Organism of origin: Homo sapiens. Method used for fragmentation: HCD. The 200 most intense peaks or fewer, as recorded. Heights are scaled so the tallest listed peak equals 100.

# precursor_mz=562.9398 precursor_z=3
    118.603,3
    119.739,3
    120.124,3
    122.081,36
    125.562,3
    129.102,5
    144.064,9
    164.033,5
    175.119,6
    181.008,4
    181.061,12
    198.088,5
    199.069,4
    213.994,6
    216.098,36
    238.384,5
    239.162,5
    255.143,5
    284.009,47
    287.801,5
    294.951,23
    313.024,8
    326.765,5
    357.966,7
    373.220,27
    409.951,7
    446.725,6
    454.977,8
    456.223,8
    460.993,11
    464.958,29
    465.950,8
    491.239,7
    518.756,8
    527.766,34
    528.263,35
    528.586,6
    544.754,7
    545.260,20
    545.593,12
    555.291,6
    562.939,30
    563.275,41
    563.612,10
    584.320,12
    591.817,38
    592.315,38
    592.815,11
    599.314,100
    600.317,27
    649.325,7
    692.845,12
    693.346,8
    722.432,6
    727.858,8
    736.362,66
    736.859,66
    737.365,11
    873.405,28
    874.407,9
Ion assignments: y1 +R (175.119) | y3 +TP (373.220) | y5 +PE (599.314) | y9(2+) (527.766) | y10(2+) +K (591.817) | y11(2+) +D (649.325) | y12(2+) +S (692.845) | y13(2+) +S (736.362) | y13(3+) (491.239) | b2 +SQ (216.098) | b10(2+) (544.754) | y2-NH3 (255.143) | y9-H2O(2+) (518.756) | b2-H2O (198.088) | b2-NH3 (199.069) | p(3+) (562.939) | internal-PSRD (456.223) | y9(2+) 13C (528.263) | p(3+) 13C (563.275) | p(3+) 13C2 (563.612) | y10(2+) 13C (592.315) | y10(2+) 13C2 (592.815) | y5 13C (600.317) | y12(2+) 13C (693.346) | y13(2+) 13C (736.859) | y13(2+) 13C2 (737.365)
Suggested sequence: SQSSDKPSRDPETPR
Estimated confidence: 99%
Alternative assignments: n/a
Modified residues: none
Chemical formula: C67H111N23O28
Calculated mass: 1685.7969 Da
Mass error: +0.4 ppm
Matched intensity: 64%
From protein: Cell division cycle-associated protein 3 (CDCA3, Q99618)
Precursor neutral mass: 1685.798 Da